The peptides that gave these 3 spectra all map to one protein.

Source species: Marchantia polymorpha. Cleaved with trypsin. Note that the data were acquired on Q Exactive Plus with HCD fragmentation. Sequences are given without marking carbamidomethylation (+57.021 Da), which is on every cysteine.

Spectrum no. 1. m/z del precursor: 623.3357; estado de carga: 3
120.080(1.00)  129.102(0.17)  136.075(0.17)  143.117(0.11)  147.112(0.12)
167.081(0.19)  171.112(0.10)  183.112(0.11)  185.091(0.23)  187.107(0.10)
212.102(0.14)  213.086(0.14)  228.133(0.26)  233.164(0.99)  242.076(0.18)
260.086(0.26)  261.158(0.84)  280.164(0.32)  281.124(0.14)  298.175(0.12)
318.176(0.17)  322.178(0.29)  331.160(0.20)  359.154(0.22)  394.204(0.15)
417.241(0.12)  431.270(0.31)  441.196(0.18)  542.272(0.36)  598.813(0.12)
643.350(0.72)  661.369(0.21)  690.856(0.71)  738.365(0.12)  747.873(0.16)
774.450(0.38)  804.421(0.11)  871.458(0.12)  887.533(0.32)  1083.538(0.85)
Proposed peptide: LFLNPSLPDLDPDQRK
Probability correct: 0.99
Other candidates: -
Fragment annotation: 120.080 imm(F); 129.102 y1-18; 147.112 y1; 167.081 internal PS-18; 185.091 internal PS; 212.102 internal NP; 213.086 internal PD; 228.133 internal LN; 233.164 a2; 261.158 b2; 280.164 internal PSL-18; 298.175 internal PSL; 322.178 y5(2+); 431.270 y3; 441.196 internal PDLD; 542.272 y9(2+); 598.813 y10(2+); 643.350 y5; 690.856 y12(2+); 747.873 y13(2+); 804.421 y14(2+); 871.458 y7; 1083.538 y9
Apparently also in the isolation window: GSDVIIMLVGNK [z=2] - 260.086 b3; 318.176 y3; 359.154 b4; 417.241 y4; 661.369 y6; 774.450 y7; 887.533 y8

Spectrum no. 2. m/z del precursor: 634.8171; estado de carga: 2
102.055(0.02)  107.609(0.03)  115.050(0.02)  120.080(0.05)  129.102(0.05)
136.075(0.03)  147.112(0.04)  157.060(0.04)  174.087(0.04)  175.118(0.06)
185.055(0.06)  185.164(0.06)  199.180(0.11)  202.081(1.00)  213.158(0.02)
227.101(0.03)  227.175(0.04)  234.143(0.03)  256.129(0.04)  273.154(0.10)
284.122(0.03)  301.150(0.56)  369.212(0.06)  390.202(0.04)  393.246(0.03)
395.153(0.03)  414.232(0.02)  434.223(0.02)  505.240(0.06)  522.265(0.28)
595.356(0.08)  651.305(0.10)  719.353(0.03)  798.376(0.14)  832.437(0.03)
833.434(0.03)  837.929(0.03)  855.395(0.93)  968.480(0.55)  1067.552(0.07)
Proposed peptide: SNVIGFEPSYR
Probability correct: 0.99
Other candidates: -
Fragment annotation: 102.055 imm(E); 120.080 imm(F); 136.075 imm(Y); 174.087 a2; 175.118 y1; 185.055 b2-17; 185.164 internal VI-28; 202.081 b2; 213.158 internal VI; 227.101 internal EP; 273.154 a3; 284.122 b3-17; 301.150 b3; 414.232 b4; 505.240 y4-17; 522.265 y4; 651.305 y5; 798.376 y6; 855.395 y7; 968.480 y8; 1067.552 y9

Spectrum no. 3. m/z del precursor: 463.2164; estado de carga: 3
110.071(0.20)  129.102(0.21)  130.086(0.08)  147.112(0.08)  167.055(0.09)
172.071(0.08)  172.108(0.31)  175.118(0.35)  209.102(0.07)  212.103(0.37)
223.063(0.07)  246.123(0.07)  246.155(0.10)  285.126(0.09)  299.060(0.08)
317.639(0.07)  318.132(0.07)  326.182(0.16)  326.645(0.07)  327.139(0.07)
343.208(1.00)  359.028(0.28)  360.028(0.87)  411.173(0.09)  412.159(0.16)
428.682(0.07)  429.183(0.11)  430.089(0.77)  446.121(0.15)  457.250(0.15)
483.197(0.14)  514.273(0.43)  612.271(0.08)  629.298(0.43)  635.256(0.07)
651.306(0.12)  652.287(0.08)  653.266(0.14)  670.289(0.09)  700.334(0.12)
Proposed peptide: QYHASTADGNPAR
Probability correct: 0.99
Other candidates: -
Fragment annotation: 110.071 imm(H); 172.071 internal GN; 172.108 y3(2+); 175.118 y1; 209.102 internal HA; 212.103 internal NP; 246.155 y2; 285.126 b5-18(2+); 326.182 y3-17; 343.208 y3; 411.173 b3-18; 412.159 b3-17; 428.682 b8-18(2+); 429.183 b3; 457.250 y4; 483.197 b4-17; 514.273 y5; 612.271 y6-17; 629.298 y6; 670.289 b6-18; 700.334 y7

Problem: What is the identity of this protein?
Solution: Acyl-CoA dehydrogenase family member 11 (AXG93_1543s1150, A0A176VXF5).

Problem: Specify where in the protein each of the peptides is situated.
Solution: LFLNPSLPDLDPDQRK (130-145), QYHASTADGNPAR (188-200), SNVIGFEPSYR (384-394).

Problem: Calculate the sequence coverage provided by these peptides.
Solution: 40 of 813 residues (5%).